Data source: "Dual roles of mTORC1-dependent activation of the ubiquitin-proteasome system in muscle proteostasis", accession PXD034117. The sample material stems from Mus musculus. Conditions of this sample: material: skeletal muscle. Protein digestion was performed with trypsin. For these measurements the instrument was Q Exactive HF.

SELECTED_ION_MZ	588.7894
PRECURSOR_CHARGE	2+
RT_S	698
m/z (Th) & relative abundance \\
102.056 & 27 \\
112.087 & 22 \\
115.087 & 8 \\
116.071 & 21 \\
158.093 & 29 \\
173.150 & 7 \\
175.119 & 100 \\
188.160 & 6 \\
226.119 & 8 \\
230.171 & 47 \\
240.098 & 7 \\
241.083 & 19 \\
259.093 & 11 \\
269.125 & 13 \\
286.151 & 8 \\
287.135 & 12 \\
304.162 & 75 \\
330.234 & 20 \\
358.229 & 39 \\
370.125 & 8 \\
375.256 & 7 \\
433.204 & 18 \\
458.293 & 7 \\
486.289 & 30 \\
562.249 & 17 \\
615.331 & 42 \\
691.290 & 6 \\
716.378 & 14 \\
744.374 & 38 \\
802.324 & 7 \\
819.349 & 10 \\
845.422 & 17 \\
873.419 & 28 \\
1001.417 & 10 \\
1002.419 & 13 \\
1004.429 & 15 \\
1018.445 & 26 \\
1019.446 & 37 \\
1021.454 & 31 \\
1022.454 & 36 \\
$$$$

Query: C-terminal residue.
Arginine, written R.

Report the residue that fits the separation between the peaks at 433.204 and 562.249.
Peak-to-peak difference 129.045; matches glutamate (E), residue mass 129.043.

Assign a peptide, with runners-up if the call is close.
[+229.1629]-QQEEEER
Confidence: 0.99

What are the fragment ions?
175.12 (y(1)) | 304.16 (y(2)) | 433.20 (y(3)) | 562.25 (y(4)) | 691.29 (y(5)) | 819.35 (y(6)) | 358.23 (b(1)) | 486.29 (b(2)) | 615.33 (b(3)) | 744.37 (b(4)) | 873.42 (b(5)) | 158.09 (y(1)-NH3) | 286.15 (y(2)-H2O) | 287.14 (y(2)-NH3) | 802.32 (y(6)-NH3) | 330.23 (a(1)) | 458.29 (a(2)) | 716.38 (a(4)) | 845.42 (a(5)) | 241.08 (internal EE-H2O) | 259.09 (internal EE) | 102.06 (immonium E) | 112.09 (immonium R-NH3) | 230.17 (cleaved tag)

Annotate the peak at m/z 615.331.
At m/z 615.331 the ion is b(3), which denotes the first 3 residues (QQE), charge 1+.

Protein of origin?
Spectrin beta chain, non-erythrocytic 1 (Sptbn1, Q62261), residues 2090 to 2096 (shared; other genes: 1).

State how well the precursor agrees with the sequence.
From the calculated m/z, 588.7883, an error of +1.8 ppm follows.

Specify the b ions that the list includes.
b1, b2, b3, b4 and b5.